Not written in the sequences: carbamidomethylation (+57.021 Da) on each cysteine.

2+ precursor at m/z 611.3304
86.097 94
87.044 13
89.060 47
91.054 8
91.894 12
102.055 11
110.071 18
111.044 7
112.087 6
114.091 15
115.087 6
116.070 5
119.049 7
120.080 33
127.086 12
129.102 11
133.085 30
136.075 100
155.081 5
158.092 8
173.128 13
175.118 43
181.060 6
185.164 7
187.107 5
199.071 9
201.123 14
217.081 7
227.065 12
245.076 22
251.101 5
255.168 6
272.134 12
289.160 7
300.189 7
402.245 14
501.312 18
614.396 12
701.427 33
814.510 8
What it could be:
1. EDYLSLVLNR (prob. 90%)
Modified residues: none
Elemental formula: C54H88N14O18
Precursor mass error: +5.0 ppm
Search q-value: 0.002
Organism: Vicugna pacos
Specificity: one end was not made by the enzyme
Residues the ladder does not order: E1-D2
Annotation:
  86.097 imm. L/I
  102.055 a1
  112.087 imm. R-NH3
  136.075 imm. Y
  158.092 y1-NH3
  173.128 internal-LS-CO
  175.118 y1
  201.123 internal-LS
  217.081 a2
  227.065 b2-H2O
  245.076 b2
  272.134 y2-NH3
  289.160 y2
  300.189 internal-SLV
  402.245 y3
  501.312 y4
  614.396 y5
  701.427 y6
  814.510 y7

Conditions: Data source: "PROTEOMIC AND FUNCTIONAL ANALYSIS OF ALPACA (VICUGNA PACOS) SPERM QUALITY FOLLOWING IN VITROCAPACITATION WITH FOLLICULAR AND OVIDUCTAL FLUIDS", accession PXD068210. The sample analysed here came from Vicugna pacos. Digestion enzyme: trypsin. Fragmentation: HCD; instrument: Q Exactive.